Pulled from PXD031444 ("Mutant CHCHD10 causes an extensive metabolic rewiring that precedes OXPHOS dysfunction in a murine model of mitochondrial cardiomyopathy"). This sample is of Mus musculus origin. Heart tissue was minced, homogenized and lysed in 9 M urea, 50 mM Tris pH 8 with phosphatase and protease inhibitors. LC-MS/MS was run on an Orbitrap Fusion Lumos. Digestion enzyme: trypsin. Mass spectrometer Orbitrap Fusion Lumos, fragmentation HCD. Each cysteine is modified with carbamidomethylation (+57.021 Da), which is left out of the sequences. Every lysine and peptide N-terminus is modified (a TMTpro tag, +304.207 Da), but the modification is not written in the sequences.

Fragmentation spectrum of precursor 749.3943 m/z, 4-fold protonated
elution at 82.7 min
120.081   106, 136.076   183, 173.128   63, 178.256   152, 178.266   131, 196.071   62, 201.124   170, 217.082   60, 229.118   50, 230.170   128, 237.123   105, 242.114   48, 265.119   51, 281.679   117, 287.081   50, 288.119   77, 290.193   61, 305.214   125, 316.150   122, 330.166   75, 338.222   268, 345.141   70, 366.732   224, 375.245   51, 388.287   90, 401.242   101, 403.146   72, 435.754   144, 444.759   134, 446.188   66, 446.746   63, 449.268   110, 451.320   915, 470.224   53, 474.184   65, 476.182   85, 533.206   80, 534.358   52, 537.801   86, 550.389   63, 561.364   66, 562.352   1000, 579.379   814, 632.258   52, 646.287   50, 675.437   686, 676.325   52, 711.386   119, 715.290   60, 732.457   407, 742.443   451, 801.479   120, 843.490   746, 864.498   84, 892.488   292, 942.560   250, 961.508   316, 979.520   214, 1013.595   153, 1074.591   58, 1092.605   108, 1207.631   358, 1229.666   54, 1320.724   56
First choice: GSLLGCSIDITSAADSEAVTYQK - 0.99
Calculated mass: 2993.5513 Da
Precursor error: -1.1 ppm
Backbone bonds with an ion: 16 of 22
Fragment annotation: 136.076 is imm. Y, 173.128 is int. SL-28, 201.124 is int. SL, 217.082 is int. SE, 229.118 is int. ID, 237.123 is int. TY-28, 265.119 is int. TY, 281.679 is y2-17(2+), 288.119 is int. SEA, 290.193 is y2(2+), 305.214 is tag ion, 316.150 is int. SID, 330.166 is int. DIT, 345.141 is int. SAAD, 403.146 is int. ADSE, 449.268 is b2, 451.320 is y1, 476.182 is int. CSID, 534.358 is a3, 561.364 is y2-18, 562.352 is b3, 579.379 is y2, 675.437 is b4, 732.457 is b5, 742.443 is y3, 843.490 is y4, 864.498 is a6, 892.488 is b6, 942.560 is y5, 961.508 is b7-18, 979.520 is b7, 1013.595 is y6, 1074.591 is b8-18, 1092.605 is b8, 1207.631 is b9, 1229.666 is y8, 1320.724 is b10